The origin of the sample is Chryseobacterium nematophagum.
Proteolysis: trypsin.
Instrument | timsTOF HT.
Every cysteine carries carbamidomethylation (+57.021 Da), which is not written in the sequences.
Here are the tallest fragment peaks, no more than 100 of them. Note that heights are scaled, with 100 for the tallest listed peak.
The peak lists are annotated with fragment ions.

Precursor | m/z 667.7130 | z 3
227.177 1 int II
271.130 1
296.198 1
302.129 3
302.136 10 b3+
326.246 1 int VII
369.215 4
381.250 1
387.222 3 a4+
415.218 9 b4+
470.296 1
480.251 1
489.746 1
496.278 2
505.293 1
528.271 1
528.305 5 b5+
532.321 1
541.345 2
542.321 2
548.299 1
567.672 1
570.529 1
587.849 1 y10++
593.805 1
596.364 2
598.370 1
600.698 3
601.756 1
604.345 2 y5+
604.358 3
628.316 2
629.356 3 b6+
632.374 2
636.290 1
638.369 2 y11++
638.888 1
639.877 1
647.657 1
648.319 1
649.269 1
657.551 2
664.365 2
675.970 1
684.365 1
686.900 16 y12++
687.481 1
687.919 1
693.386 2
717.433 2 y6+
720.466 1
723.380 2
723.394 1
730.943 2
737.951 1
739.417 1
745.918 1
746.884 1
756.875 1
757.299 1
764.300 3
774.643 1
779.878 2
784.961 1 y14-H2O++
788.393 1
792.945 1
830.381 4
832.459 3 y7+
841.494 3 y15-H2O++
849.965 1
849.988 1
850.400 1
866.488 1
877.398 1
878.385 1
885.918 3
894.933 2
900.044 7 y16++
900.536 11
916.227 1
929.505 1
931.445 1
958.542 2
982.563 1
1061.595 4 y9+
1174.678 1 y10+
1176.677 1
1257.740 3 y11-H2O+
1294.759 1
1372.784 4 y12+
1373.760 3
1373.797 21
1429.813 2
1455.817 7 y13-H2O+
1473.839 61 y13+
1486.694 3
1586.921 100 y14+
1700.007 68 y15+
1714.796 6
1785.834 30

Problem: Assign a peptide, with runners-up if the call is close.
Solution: SDVIITPTITKDIVNIMK [firm, 99%]
Another precursor seems to contribute: TIAGTATLHAWIDMDGNGR (3+), giving y6+ 649.269, y7+ 764.300, y16+ 1714.796, y17+ 1785.834